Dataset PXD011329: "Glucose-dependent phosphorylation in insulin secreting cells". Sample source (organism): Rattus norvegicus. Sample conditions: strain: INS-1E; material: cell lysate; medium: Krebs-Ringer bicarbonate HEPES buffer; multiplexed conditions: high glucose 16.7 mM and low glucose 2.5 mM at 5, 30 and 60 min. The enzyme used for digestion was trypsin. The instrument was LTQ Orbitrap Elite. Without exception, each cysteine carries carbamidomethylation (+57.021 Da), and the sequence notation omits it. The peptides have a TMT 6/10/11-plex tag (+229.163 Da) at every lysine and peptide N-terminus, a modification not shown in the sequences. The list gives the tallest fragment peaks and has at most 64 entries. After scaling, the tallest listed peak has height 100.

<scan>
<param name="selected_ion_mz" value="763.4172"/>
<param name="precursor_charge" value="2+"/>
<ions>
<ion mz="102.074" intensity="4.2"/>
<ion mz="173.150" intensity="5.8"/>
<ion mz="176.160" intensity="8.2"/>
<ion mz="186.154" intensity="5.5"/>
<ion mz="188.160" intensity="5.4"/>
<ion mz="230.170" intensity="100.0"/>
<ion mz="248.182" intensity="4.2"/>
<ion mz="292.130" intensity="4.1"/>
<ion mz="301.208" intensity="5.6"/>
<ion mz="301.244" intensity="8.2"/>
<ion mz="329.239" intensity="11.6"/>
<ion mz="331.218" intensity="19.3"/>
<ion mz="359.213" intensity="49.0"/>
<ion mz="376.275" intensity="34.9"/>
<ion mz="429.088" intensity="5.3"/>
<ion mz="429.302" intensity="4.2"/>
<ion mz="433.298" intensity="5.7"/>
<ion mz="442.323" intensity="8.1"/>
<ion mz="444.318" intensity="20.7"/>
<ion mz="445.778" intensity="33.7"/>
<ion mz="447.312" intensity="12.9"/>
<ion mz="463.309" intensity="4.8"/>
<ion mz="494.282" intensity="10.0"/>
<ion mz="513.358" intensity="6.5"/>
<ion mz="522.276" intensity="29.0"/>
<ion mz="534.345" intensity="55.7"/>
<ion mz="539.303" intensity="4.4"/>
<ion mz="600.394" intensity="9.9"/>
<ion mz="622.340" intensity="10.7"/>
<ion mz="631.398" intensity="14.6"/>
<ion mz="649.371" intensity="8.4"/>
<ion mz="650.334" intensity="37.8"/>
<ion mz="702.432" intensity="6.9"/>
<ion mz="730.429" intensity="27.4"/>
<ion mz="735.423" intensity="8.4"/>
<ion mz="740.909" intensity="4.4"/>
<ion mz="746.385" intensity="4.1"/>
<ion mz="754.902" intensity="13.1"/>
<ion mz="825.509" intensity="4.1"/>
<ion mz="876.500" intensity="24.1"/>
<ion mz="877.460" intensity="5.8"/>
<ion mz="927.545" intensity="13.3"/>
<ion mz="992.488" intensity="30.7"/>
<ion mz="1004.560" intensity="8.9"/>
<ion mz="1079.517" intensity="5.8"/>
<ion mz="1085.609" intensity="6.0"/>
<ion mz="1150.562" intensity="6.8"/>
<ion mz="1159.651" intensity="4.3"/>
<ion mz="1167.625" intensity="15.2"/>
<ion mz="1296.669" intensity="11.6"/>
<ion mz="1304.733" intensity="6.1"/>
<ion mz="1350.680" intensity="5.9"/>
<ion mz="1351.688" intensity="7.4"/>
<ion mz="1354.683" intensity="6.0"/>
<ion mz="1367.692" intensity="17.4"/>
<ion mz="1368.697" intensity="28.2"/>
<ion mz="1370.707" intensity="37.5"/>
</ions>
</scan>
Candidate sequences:
* EYQLNDSAK - 99%
Precursor mass error: +0.6 ppm; Explained intensity: 57%; Bond coverage: 7 of 8; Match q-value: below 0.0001; Source protein: Guanine nucleotide-binding protein G(o) subunit alpha (Gnao1, P59215); Protein positions: 146-154; Species: Rattus norvegicus; Order not shown by the fragments: L4-N5
Fragment ions: 230.17 intact tag, 292.13 YQ internal, 331.22 a1, 359.21 b1, 376.28 y1, 429.30 y2-18, 447.31 y2, 494.28 a2, 522.28 b2, 534.35 y3, 622.34 a3, 649.37 y4, 650.33 b3, 746.39 b4-17, 754.90 p-17^2+, 876.50 y6, 877.46 b5, 992.49 b6, 1004.56 y7, 1079.52 b7, 1150.56 b8, 1167.63 y8